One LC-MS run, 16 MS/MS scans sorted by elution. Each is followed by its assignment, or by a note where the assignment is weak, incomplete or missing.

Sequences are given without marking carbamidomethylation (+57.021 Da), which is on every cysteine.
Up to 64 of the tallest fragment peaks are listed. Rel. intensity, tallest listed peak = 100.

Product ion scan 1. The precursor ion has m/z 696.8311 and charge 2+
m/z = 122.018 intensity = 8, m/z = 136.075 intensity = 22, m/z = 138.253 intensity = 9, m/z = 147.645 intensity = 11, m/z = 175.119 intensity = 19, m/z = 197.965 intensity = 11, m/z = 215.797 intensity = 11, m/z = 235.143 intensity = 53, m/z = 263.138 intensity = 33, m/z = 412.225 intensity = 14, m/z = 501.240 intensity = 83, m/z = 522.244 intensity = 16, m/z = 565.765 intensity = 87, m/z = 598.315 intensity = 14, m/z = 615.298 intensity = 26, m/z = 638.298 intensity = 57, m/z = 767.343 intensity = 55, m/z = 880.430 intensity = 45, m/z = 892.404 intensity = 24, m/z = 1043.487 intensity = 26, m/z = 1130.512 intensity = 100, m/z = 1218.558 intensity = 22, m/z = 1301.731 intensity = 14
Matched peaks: none
Leading candidate: no confident match
Precursor neutral mass: 1391.648 Da

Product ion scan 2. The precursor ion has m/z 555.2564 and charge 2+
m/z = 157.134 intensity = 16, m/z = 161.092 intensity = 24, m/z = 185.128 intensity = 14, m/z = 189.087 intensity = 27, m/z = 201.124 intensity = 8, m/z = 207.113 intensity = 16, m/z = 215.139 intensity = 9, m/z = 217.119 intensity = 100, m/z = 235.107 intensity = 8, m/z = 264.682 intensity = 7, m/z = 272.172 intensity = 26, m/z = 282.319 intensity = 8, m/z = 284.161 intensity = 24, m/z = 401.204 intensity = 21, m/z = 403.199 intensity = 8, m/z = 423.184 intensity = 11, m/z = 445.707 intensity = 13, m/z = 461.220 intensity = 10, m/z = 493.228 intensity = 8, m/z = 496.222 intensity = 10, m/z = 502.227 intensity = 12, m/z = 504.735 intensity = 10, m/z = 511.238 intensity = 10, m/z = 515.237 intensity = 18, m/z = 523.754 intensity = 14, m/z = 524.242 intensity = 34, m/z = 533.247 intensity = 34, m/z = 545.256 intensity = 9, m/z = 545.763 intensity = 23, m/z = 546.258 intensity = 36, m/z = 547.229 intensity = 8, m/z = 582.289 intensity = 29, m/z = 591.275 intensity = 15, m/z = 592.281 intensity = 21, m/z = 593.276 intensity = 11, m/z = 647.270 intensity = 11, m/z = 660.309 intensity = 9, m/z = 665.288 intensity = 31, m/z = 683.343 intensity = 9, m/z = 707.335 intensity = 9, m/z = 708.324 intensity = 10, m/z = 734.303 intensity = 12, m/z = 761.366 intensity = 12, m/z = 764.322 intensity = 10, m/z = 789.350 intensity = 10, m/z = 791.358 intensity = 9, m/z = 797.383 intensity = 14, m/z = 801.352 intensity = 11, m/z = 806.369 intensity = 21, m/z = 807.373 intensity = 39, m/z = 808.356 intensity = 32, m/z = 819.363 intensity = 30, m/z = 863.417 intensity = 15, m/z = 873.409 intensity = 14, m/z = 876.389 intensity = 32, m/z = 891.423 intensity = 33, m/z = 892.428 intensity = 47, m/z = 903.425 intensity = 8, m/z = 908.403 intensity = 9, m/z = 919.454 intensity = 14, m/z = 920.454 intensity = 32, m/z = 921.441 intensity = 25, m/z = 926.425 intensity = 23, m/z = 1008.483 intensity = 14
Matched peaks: none
Leading candidate: unidentified
Precursor neutral mass: 1108.498 Da

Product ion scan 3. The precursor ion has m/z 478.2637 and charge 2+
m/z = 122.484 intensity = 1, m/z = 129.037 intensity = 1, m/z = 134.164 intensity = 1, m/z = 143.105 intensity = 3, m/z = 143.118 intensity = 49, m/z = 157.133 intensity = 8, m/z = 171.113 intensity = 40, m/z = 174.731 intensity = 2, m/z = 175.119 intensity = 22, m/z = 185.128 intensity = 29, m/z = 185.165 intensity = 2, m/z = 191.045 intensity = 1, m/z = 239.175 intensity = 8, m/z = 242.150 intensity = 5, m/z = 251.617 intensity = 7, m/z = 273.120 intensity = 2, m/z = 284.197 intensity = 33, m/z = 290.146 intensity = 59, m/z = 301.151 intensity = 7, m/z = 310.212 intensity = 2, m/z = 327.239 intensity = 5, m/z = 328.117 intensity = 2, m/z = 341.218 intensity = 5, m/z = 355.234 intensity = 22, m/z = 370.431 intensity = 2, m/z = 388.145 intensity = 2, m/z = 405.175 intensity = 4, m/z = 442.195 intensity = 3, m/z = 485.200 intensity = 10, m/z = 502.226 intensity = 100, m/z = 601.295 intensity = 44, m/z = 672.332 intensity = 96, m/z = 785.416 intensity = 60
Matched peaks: none
Leading candidate: no peptide assigned
Precursor neutral mass: 954.513 Da

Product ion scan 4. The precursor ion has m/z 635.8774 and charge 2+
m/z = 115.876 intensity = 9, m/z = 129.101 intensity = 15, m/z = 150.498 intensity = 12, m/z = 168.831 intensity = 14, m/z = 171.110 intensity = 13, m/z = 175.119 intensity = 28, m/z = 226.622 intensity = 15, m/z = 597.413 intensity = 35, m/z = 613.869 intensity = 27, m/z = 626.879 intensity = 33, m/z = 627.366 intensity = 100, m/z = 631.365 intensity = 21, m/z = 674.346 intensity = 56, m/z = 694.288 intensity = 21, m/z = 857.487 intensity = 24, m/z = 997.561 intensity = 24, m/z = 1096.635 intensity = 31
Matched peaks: 175.119: y_1 +R, 597.413: y_5, 674.346: b_6, 997.561: b_9 +PLL, 1096.635: b_10 +V, 627.366: p-NH3(2+)
Leading candidate: RSSTLEPLLVR
Estimated confidence: fair, 80%
Not ruled out: none of these (speculative, 20%)
Precursor neutral mass: 1269.740 Da

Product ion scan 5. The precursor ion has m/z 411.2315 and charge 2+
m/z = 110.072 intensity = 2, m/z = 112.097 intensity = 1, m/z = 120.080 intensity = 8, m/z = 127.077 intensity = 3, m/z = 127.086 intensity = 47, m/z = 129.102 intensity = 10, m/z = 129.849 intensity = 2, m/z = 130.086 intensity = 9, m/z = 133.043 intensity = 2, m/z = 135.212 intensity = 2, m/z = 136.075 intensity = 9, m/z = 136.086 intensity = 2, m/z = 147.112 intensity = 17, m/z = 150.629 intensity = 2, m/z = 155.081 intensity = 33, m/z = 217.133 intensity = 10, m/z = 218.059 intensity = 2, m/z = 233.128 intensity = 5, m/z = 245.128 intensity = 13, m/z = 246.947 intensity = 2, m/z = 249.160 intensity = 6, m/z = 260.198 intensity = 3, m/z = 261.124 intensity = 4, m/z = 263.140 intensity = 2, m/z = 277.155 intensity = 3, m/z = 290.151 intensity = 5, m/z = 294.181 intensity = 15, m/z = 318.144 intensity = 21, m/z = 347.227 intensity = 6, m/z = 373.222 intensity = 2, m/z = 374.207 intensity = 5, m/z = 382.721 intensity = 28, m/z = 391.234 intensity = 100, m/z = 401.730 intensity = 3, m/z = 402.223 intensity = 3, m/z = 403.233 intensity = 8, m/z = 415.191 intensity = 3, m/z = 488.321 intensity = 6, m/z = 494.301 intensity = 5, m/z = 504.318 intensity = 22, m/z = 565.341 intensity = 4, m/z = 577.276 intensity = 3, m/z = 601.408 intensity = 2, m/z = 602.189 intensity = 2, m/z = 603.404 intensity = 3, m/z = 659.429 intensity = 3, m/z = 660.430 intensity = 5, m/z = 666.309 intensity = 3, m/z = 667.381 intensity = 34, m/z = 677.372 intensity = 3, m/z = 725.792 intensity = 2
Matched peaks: none
Leading candidate: none found
Precursor neutral mass: 820.448 Da

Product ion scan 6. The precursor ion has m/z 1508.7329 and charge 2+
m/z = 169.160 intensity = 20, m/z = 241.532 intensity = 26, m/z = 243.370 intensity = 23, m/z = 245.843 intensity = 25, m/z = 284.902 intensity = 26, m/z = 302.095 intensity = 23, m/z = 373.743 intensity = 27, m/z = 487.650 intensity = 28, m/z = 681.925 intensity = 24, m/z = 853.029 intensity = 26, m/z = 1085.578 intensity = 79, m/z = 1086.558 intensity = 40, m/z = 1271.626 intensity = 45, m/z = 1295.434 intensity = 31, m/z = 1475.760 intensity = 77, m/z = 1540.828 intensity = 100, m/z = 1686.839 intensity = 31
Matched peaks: none
Leading candidate: unassigned
Precursor neutral mass: 3015.451 Da

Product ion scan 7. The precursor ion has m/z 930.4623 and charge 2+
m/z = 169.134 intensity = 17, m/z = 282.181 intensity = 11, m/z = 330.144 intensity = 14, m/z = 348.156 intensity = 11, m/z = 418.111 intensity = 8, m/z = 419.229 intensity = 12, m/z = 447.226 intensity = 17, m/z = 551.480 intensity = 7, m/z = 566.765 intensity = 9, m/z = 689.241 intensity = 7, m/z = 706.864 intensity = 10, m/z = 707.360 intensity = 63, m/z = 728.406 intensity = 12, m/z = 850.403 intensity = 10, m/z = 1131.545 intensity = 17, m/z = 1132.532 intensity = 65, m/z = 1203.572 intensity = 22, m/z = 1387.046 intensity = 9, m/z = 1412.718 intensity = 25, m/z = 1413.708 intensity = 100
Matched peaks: none
Leading candidate: unknown
Precursor neutral mass: 1858.910 Da

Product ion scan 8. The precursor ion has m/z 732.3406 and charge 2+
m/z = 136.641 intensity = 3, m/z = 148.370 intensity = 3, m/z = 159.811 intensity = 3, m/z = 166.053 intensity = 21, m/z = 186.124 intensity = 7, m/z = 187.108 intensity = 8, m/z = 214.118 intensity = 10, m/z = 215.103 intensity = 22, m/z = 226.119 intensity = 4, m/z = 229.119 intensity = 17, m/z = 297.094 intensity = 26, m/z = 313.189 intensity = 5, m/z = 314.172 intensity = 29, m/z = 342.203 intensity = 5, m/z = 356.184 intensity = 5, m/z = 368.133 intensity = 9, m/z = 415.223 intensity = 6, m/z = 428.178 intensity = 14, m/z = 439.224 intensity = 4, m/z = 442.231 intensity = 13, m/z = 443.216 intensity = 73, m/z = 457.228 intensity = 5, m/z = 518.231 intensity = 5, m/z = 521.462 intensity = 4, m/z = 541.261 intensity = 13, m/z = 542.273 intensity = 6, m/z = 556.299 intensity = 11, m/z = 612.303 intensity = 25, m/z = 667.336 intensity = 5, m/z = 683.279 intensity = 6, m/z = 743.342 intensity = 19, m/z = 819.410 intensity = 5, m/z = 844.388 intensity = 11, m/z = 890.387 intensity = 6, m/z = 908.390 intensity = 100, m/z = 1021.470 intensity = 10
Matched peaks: none
Leading candidate: no confident match
Precursor neutral mass: 1462.667 Da

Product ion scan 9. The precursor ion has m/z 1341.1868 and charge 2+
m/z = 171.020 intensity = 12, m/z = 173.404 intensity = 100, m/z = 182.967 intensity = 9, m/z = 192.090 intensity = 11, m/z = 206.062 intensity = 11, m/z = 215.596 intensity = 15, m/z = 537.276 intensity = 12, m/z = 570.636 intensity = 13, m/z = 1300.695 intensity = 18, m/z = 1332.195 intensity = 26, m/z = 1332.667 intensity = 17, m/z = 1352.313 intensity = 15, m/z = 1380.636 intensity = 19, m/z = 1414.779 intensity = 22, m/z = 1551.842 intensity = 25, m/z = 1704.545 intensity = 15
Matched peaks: none
Leading candidate: no reliable match
Precursor neutral mass: 2680.359 Da

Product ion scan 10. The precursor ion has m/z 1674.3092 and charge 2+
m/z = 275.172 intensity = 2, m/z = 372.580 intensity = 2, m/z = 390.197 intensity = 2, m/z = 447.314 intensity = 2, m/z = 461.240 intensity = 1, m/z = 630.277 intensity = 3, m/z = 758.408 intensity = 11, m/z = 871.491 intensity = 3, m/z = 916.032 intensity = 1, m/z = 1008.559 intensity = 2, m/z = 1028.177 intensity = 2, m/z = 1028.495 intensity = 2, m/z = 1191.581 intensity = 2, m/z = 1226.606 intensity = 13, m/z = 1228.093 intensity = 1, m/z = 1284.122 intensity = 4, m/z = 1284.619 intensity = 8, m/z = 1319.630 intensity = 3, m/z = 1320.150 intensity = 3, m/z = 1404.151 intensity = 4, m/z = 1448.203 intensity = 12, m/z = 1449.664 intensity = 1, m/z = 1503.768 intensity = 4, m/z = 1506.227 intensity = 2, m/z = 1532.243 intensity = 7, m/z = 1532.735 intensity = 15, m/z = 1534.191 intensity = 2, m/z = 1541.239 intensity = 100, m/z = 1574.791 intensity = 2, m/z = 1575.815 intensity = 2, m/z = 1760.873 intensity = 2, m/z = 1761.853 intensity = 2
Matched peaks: none
Leading candidate: unassigned
Precursor neutral mass: 3346.604 Da

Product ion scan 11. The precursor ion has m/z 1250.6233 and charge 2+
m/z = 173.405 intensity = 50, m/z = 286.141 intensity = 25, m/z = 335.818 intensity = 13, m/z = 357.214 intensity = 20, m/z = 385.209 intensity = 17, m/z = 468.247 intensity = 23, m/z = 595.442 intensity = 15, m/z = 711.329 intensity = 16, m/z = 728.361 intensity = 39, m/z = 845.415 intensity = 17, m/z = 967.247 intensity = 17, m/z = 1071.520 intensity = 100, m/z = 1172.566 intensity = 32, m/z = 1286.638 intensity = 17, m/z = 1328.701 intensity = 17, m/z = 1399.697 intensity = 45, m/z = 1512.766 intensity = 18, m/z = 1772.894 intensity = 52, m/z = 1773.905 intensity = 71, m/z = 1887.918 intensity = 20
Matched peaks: none
Leading candidate: not identified
Precursor neutral mass: 2499.232 Da

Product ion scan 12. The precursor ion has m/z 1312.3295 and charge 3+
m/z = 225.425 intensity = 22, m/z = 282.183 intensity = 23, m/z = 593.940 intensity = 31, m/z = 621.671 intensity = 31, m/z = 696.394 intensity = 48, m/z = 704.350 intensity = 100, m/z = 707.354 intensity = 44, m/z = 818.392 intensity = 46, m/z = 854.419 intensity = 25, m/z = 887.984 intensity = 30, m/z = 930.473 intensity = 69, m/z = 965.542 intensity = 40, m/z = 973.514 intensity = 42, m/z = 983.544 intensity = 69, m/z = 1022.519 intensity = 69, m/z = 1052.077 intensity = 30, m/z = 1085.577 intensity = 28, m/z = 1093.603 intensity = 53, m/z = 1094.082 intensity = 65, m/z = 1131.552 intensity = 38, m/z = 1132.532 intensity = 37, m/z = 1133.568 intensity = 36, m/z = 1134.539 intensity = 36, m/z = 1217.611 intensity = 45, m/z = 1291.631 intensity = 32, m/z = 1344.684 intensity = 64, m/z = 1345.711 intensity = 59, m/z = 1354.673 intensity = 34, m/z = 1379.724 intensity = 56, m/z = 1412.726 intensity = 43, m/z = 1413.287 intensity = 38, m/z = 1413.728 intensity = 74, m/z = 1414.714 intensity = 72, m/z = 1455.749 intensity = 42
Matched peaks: none
Leading candidate: not identified
Precursor neutral mass: 3933.967 Da

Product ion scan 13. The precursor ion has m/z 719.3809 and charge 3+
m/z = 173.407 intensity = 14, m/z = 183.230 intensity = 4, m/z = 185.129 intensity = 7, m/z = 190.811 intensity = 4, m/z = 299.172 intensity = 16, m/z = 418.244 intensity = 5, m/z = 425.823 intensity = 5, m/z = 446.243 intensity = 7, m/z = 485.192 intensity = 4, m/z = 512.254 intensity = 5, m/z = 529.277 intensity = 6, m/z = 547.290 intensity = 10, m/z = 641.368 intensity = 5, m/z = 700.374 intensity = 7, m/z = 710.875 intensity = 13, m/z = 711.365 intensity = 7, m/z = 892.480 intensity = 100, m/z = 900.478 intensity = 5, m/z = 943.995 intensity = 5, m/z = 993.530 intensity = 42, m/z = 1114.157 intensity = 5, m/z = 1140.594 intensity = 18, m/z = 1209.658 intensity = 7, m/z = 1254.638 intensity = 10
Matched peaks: none
Leading candidate: no peptide assigned
Precursor neutral mass: 2155.121 Da
Seems to contain ions of: LANFTPEGFTLTK (2+, m/z 719.88): 185.129: b_2, 299.172: b_3, 446.243: b_4, 547.290: b_5, 892.480: y_8, 993.530: y_9, 1140.594: y_10, 1254.638: y_11

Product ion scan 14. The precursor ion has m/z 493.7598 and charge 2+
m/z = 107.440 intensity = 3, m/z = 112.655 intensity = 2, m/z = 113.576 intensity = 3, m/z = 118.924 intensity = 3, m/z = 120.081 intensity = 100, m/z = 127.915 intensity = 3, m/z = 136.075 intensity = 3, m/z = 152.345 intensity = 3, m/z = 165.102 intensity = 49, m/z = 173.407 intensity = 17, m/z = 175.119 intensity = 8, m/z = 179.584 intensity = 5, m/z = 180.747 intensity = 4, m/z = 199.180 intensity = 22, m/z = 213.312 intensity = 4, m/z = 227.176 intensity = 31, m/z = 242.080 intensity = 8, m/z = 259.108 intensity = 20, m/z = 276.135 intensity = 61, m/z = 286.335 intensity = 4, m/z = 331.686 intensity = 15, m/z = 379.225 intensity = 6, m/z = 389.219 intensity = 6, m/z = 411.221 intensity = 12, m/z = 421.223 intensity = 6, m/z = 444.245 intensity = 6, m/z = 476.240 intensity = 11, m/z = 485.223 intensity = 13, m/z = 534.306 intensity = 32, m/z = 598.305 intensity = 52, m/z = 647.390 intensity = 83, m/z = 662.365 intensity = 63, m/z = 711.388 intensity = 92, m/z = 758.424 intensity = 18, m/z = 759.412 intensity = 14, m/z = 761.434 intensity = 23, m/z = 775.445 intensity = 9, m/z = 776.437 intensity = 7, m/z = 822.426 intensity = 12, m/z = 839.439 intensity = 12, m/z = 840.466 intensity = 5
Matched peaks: none
Leading candidate: unidentified
Precursor neutral mass: 985.505 Da

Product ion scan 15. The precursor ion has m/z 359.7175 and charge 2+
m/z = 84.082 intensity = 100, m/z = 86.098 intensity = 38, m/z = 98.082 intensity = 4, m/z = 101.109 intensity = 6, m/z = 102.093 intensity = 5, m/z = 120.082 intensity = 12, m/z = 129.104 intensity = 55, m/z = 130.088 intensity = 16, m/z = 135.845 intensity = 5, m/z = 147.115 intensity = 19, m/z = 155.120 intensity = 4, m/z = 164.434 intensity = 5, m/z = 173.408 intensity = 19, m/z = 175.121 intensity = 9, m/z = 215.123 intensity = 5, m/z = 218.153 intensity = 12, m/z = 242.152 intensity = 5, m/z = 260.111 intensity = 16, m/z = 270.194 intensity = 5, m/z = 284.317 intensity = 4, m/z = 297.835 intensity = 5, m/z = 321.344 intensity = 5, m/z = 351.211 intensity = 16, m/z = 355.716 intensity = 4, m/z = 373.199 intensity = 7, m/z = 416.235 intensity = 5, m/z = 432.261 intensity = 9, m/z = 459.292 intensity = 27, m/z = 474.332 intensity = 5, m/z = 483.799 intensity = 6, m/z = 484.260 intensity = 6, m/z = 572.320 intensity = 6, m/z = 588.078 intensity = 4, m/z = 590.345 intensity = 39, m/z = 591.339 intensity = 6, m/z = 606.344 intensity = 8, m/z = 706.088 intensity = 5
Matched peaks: 147.115: y_1 +K, 218.153: y_2 +A, 459.292: y_5 +GAL, 590.345: y_6 +M, 572.320: b_6, 129.104: y_1-H2O, 130.088: y_1-NH3, 484.260: b_5-NH3, 101.109: a_1, 351.211: p-NH3(2+), 242.152: int GAL, 260.111: int MGA, 373.199: int MGAL, 84.082: immonium K-NH3, 86.098: immonium L/I
Leading candidate: KMGALAK
Estimated confidence: fair, 70%
Not ruled out: none of these (speculative, 30%)
Precursor neutral mass: 717.420 Da

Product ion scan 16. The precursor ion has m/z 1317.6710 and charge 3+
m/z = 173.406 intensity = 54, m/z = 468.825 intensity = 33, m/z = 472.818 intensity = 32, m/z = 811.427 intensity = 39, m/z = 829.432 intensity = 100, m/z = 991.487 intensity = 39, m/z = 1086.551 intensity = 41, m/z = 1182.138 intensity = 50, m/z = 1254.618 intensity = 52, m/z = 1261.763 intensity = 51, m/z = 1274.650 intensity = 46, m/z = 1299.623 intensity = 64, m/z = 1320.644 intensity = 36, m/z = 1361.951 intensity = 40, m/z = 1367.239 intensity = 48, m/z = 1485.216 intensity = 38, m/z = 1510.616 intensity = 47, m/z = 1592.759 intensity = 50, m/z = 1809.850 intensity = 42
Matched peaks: none
Leading candidate: none found
Precursor neutral mass: 3949.991 Da

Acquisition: The biological material was derived from Ferrimicrobium acidiphilum DSM 19497. The sample: strain: DSM 19497; material: cells. Digestion protease: trypsin. MS2 spectra: HCD, acquired on Orbitrap Fusion.